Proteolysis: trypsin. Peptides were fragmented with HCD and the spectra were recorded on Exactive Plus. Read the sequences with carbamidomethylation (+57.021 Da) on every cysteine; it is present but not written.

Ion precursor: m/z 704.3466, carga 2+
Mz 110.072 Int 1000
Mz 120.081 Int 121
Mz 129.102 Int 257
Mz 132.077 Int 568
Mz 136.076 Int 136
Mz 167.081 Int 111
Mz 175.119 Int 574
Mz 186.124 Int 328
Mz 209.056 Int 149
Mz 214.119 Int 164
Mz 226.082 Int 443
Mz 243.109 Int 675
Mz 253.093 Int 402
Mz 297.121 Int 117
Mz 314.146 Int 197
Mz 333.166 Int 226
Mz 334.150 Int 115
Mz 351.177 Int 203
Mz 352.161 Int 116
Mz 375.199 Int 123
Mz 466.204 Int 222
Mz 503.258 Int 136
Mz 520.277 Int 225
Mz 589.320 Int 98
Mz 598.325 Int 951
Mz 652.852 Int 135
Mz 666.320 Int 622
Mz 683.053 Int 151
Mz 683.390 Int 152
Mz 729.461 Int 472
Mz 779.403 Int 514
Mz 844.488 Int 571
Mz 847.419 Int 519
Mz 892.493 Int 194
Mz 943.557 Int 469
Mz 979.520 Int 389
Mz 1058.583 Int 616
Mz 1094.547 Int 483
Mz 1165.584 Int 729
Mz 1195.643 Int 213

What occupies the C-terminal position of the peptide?
Arginine (R).

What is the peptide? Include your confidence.
NQADSLIYQAER (confidence 0.99)

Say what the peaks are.
imm Y at 136.076; y1 at 175.119; b2-NH3 at 226.082; b2 at 243.109; b3-NH3 at 297.121; b3 at 314.146; y3 at 375.199; y4 at 503.258; y5 at 666.320; y6 at 779.403; y7 at 892.493; y8 at 979.520; y9 at 1094.547; y10 at 1165.584
Probably mixed in: NVHDVDSLQLIR [z=2] - b2 at 214.119; b3 at 351.177; b4 at 466.204; y6 at 729.461; y7 at 844.488; y8 at 943.557; y9 at 1058.583; y10 at 1195.643